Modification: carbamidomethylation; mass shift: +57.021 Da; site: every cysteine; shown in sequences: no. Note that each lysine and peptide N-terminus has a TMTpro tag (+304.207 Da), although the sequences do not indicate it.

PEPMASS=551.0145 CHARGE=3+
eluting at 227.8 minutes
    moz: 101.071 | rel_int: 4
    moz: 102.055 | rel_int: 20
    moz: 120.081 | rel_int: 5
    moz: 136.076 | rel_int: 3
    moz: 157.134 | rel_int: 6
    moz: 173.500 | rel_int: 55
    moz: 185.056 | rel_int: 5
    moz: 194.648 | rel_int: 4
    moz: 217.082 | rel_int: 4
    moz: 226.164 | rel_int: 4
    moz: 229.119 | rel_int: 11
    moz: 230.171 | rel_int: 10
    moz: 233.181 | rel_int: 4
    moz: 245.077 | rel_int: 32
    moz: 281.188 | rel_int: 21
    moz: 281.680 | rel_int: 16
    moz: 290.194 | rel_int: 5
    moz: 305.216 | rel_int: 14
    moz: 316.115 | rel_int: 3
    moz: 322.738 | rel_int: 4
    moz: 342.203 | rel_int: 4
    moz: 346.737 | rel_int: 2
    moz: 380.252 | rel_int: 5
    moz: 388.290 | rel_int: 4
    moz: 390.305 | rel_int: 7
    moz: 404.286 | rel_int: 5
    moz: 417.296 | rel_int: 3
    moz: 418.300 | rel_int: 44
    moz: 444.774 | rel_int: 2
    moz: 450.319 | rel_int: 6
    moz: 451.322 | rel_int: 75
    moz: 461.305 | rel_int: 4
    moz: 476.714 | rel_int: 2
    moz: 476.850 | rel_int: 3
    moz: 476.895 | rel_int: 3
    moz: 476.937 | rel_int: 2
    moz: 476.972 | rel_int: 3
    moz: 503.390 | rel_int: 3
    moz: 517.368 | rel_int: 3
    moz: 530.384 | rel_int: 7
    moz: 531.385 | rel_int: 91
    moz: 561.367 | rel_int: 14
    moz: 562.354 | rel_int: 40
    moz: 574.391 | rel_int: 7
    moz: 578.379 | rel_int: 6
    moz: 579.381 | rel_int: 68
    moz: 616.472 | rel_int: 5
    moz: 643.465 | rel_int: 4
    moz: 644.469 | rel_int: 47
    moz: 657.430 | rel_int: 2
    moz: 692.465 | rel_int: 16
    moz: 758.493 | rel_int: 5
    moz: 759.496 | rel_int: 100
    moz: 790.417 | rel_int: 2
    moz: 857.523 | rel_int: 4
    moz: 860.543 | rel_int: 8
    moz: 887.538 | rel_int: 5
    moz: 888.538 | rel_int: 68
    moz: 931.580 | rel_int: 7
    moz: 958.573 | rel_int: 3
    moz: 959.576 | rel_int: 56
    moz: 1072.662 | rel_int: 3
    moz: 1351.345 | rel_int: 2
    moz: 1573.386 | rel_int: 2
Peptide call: LLIDEAIQK
Match probability: 99%
Alternatives: nothing close
PTMs: only the fixed ones; Elemental formula: C63[13C]14H133N13[15N]4O21; Backbone bonds with an ion: 8 of 8; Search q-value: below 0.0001
Marked peaks:
| m/z | ion |
|---|---|
| 451.322 | y_1 +K |
| 226.164 | y_1 2+ |
| 579.381 | y_2 +Q |
| 290.194 | y_2 2+ |
| 692.465 | y_3 +I |
| 346.737 | y_3 2+ |
| 418.300 | b_1 +L |
| 531.385 | b_2 +L |
| 644.469 | b_3 +I |
| 759.496 | b_4 +D |
| 888.538 | b_5 +E |
| 959.576 | b_6 +A |
| 1072.662 | b_7 +I |
| 561.367 | y_2-H2O |
| 562.354 | y_2-NH3 |
| 281.680 | y_2-NH3 2+ |
| 390.305 | a_1 |
| 503.390 | a_2 |
| 616.472 | a_3 |
| 860.543 | a_5 |
| 931.580 | a_6 |
| 217.082 | int DE-CO |
| 229.119 | int ID |
| 245.077 | int DE |
| 316.115 | int DEA |
| 342.203 | int LID |
| 101.071 | Q immonium |
| 102.055 | E immonium |
| 305.216 | cleaved tag |

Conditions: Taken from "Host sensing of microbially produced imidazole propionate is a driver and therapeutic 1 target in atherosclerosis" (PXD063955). Sample origin: Mus musculus. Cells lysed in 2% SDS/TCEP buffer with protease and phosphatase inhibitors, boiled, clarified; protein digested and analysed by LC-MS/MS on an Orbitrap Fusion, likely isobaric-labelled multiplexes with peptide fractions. Proteins were digested with trypsin. MS/MS on Orbitrap Fusion, fragmentation by HCD.